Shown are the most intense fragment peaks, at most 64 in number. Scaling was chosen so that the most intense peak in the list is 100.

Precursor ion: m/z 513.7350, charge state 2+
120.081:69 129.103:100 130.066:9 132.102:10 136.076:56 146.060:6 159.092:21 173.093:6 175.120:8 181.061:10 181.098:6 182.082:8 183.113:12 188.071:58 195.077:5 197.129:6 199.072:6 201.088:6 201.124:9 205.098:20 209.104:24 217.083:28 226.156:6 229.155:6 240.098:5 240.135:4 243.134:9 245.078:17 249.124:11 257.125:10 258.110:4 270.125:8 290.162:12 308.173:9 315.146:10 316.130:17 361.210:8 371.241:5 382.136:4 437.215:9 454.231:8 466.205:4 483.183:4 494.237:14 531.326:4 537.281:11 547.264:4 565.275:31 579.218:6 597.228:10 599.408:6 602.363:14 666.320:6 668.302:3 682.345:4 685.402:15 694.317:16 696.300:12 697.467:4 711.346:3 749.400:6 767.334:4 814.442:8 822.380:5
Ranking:
#1 HAVEGAEQW, probability 0.99
Modifications: none
Molecular formula: C45H63N13O15
Mass error: -1.2 ppm
Intensity explained: 26%
Species: Homo sapiens
Observed mass: 1025.455 Da
Order taken from the database: H1-A2
Assigned peaks: 159.092 is imm. W; 205.098 is y1; 209.104 is b2; 240.098 is internal EGA-18; 258.110 is internal EGA; 290.162 is b3-18; 308.173 is b3; 315.146 is y2-18; 316.130 is y2-17; 437.215 is b4; 494.237 is b5; 537.281 is a6; 547.264 is b6-18; 565.275 is b6; 666.320 is a7; 694.317 is b7; 822.380 is b8

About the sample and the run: Sample origin: Homo sapiens. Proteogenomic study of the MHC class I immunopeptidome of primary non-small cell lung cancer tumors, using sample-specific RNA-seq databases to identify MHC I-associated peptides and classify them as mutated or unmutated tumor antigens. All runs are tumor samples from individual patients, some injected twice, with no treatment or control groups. The sample: material: lung tumor tissue; clinical group: non-small cell lung carcinoma; extract: MHC class I immunoprecipitation (W6/32), eluted peptides. The analysis was done without digesting the sample with a protease. The mass spectrometer used for acquisition was orbitrap.